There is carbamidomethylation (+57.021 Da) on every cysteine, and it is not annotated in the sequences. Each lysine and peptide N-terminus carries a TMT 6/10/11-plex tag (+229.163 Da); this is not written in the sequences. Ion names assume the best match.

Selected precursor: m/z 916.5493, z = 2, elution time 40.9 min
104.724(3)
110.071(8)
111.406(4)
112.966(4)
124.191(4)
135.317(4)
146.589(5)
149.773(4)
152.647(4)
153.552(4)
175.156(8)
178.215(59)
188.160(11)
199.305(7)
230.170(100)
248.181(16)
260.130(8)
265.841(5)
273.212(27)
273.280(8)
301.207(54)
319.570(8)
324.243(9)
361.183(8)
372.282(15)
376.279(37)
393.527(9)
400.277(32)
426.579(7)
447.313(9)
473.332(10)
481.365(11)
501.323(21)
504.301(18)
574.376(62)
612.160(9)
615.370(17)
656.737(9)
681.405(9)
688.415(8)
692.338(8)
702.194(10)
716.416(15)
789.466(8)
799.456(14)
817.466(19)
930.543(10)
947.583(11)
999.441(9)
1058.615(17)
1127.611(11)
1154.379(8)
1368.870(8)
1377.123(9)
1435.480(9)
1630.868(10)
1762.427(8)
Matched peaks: 230.170 -> intact tag, 273.212 -> a1, 301.207 -> b1, 372.282 -> a2, 376.279 -> y1, 400.277 -> b2, 473.332 -> a3, 501.323 -> b3, 574.376 -> y3, 615.370 -> b4, 716.416 -> b5, 789.466 -> a6, 799.456 -> b6-H2O, 817.466 -> b6, 930.543 -> b7, 1058.615 -> b8, 1127.611 -> b9-H2O
Top hit: AVTNTTLQSIPTK
Estimated confidence: 0.99
Chemical formula: C75[13C]8H144N18[15N]2O25
Calculated monoisotopic mass: 1831.0821 Da
Mass error: +1.1 ppm
Explained intensity: 56%
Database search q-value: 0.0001
Source protein: Protein phosphatase 1 regulatory subunit 3A (Ppp1r3a, Q99MR9)
Position in protein: 909-921
Protein's organism: Mus musculus
Order not fixed by the main ion series: S9-I10, P11-T12

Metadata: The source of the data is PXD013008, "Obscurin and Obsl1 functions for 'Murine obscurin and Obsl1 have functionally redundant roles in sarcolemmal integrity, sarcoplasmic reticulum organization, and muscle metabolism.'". The sample material stems from Mus musculus. The peptides result from digestion with trypsin. Fragmentation by HCD; spectra measured on LTQ Orbitrap Elite.